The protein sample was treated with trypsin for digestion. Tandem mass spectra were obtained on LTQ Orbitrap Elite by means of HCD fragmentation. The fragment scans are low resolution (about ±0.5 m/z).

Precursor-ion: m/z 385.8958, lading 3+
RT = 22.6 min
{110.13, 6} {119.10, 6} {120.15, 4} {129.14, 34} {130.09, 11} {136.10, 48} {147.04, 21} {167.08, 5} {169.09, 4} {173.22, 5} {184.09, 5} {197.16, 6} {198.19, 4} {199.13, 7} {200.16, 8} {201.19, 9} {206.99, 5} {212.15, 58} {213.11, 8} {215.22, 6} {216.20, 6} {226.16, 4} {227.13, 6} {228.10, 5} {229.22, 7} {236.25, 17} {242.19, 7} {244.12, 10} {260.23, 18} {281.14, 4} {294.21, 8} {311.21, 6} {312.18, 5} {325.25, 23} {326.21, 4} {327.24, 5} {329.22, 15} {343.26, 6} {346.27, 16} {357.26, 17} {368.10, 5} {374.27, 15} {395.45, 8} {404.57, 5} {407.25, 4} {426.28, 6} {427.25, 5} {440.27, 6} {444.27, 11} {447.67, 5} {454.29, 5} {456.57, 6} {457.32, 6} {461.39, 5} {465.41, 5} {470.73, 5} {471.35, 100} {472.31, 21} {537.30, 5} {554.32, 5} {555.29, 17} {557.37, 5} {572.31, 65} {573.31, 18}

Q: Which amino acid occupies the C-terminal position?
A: Residue: lysine (K).

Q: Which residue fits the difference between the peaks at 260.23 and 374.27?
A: Spacing 114.04 -> asparagine (N), residue mass 114.04.

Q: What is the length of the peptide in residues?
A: 10 residues.

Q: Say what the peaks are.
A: 129.14 (y1-H2O), 147.04 (y1), 199.13 (b2-NH3), 216.20 (b2), 236.25 (y4^2+), 260.23 (y2), 311.21 (b3-H2O), 329.22 (b3), 357.26 (y3-NH3), 374.27 (y3), 457.32 (b4), 471.35 (y4), 472.31 (y4 iso1), 555.29 (b5-NH3), 572.31 (b5), 573.31 (b5 iso1)

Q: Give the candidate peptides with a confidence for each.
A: KSLQDLPNIK [0.99]

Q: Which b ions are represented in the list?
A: b2, b3, b4 and b5.

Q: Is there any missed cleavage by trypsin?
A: The chain stayed uncut after K1, which makes 1.

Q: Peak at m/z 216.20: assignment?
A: m/z 216.20 = b2; the first 2 residues (KS), charge 1+.

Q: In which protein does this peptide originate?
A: Tryptophan synthase beta chain (trpB, B8I614, Ruminiclostridium cellulolyticum), residues 445 to 454.